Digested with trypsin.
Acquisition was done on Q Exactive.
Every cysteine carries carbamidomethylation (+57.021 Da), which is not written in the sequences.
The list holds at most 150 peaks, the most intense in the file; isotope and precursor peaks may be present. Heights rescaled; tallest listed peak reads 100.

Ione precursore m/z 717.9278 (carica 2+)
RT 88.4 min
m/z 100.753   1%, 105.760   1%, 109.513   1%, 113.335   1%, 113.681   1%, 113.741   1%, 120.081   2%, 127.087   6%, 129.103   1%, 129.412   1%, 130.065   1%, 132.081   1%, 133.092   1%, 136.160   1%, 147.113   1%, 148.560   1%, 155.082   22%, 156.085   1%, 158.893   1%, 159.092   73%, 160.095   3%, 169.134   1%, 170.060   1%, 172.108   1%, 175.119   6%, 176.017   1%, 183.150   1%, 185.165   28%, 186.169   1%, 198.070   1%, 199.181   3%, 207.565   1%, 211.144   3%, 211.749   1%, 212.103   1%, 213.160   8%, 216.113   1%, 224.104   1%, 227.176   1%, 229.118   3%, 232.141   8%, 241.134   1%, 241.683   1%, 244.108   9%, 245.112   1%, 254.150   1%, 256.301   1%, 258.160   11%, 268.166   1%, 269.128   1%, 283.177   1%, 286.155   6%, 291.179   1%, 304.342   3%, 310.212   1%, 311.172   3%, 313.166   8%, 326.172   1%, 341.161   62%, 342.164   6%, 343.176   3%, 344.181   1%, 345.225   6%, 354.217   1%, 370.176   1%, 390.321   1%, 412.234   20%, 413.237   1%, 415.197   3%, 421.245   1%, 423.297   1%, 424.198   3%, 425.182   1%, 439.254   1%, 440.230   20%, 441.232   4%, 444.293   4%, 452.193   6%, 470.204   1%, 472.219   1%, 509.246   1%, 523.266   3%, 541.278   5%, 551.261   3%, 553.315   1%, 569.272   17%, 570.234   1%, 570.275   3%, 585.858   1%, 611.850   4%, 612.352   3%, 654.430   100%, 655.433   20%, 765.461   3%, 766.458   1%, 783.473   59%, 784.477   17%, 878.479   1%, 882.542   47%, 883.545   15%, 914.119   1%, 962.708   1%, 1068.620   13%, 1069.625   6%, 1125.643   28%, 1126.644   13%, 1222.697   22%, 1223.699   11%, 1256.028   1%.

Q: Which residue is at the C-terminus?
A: The residue is arginine (R).

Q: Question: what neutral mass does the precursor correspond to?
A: The calculation (m/z − 1.00728) × 2 returns 1433.841 Da.

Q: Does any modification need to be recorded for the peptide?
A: No reportable modification.

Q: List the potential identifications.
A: LVPGWVEPIVIGR
Posterior probability: 0.99

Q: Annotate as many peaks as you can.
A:
| m/z | ion |
|---|---|
| 175.119 | y1 |
| 232.141 | y2 |
| 345.225 | y3 |
| 444.293 | y4 |
| 654.430 | y6 |
| 783.473 | y7 |
| 882.542 | y8 |
| 1068.620 | y9 |
| 1125.643 | y10 |
| 1222.697 | y11 |
| 611.850 | y11^2 |
| 213.160 | b2 |
| 310.212 | b3 |
| 553.315 | b5 |
| 878.479 | b8 |
| 765.461 | y7-H2O |
| 185.165 | a2 |
| 127.087 | int PG-CO |
| 155.082 | int PG |
| 183.150 | int PI-CO |
| 211.144 | int PI |
| 216.113 | int GW-CO |
| 229.118 | int VE |
| 244.108 | int GW |
| 254.150 | int VPG |
| 258.160 | int WV-CO |
| 286.155 | int WV |
| 326.172 | int VEP |
| 341.161 | int PGW |
| 343.176 | int GWV |
| 415.197 | int WVE |
| 423.297 | int PIVI |
| 439.254 | int VEPI |
| 440.230 | int VPGW |
| 472.219 | int GWVE |
| 569.272 | int PGWVE |
| 159.092 | immonium W |
| 156.085 | int PG+i |
| 160.095 | immonium W+i |
| 186.169 | a2+i |
| 245.112 | int GW+i |
| 342.164 | int PGW+i |
| 344.181 | int GWV+i |
| 441.232 | int VPGW+i |
| 570.275 | int PGWVE+i |
| 612.352 | y11^2+i |
| 655.433 | y6+i |
| 766.458 | y7-H2O+i |
| 784.477 | y7+i |
| 883.545 | y8+i |
| 1069.625 | y9+i |
| 1126.644 | y10+i |
| 1223.699 | y11+i |

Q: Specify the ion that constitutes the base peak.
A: m/z 654.430 = y6; the last 6 residues (PIVIGR), charge 1+.

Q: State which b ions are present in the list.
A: b2, b3, b5 and b8.